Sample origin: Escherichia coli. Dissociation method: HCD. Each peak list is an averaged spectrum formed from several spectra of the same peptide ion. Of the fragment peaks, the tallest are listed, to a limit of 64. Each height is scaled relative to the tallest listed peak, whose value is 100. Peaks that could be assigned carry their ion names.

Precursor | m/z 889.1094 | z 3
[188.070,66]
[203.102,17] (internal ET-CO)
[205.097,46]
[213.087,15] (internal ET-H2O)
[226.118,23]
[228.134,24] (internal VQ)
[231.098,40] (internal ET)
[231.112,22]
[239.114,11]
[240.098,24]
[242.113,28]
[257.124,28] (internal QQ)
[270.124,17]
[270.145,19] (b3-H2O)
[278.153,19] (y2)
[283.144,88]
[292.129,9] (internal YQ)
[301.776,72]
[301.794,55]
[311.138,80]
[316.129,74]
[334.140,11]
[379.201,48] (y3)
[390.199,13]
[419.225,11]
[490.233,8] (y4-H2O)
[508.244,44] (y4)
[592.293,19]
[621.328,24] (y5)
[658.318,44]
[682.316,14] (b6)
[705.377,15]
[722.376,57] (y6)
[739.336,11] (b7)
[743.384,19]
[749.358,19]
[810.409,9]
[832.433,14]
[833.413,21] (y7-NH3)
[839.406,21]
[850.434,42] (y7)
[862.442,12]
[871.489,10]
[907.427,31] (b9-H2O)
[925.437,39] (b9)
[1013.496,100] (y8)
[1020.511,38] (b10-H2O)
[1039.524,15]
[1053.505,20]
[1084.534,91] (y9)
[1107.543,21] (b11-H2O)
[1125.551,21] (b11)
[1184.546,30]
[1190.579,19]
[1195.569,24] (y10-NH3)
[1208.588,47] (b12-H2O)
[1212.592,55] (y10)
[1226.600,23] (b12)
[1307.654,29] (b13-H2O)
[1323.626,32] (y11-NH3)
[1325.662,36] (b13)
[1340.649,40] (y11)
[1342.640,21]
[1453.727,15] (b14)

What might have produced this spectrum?
SLSQEHGVSISTVQQAYQTLETMK
Estimated probability: 0.99

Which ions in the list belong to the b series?
b6, b7, b9, b11, b12, b13 and b14.